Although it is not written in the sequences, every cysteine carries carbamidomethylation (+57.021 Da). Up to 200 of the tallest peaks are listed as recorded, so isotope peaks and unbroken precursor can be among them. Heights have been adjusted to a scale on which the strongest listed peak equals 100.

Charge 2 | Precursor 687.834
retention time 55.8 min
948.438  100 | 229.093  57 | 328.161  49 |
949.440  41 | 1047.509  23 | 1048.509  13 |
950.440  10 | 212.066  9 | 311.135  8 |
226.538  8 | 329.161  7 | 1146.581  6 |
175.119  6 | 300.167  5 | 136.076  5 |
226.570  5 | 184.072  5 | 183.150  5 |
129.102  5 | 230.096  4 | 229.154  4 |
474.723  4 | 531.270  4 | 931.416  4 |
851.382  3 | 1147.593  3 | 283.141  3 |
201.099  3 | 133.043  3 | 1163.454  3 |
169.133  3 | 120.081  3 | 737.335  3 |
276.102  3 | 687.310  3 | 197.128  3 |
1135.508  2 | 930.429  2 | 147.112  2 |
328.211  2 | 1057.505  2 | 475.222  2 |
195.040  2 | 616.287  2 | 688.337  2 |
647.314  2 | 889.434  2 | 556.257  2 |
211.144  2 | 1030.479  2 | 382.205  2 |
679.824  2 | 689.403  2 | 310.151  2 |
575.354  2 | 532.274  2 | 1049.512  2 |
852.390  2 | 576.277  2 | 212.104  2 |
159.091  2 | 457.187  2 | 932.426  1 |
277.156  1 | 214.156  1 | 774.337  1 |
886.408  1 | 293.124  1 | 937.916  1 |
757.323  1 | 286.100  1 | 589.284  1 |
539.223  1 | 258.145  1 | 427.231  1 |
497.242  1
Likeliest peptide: NNVVPNMNVMSR
ID confidence: confident
PTMs: none
Elemental formula: C55H95N19O18S2
Share of listed intensity explained: 78%
Backbone bonds with an ion: 6 of 11
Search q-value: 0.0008
Protein: ABC transporter permease (CBS1_02375, A0ABX5QQS1)
Residues: 536-547
Protein's organism: Fervidobacterium changbaicum
Precursor neutral mass: 1373.653 Da
Order taken from the database: M7-S11
Assignments: {"169.13": "int VP-CO", "175.12": "y1", "197.13": "int VP", "201.10": "a2", "212.07": "b2-NH3", "212.10": "int PN", "229.09": "b2", "230.10": "b2 13C", "300.17": "a3", "310.15": "b3-H2O", "311.14": "b3-NH3", "328.16": "b3", "329.16": "b3 13C", "427.23": "b4", "457.19": "int PNMN", "474.72": "y8++", "475.22": "y8++ 13C", "556.26": "int PNMNV", "589.28": "y5-NH3", "737.34": "y6", "851.38": "y7", "852.39": "y7 13C", "930.43": "y8-H2O", "931.42": "y8-NH3", "932.43": "y8-NH3 13C", "948.44": "y8", "949.44": "y8 13C", "950.44": "y8 13C2", "1030.48": "y9-NH3", "1047.51": "y9", "1048.51": "y9 13C", "1049.51": "y9 13C2", "1146.58": "y10", "1147.59": "y10 13C"}

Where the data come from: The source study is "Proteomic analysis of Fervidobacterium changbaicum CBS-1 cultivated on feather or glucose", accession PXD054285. The biological material was derived from Fervidobacterium changbaicum. Sample details: strain: CBS-1; genome: CP026721. The proteins underwent trypsin digestion. Tandem mass spectra were obtained on Orbitrap Exploris 480.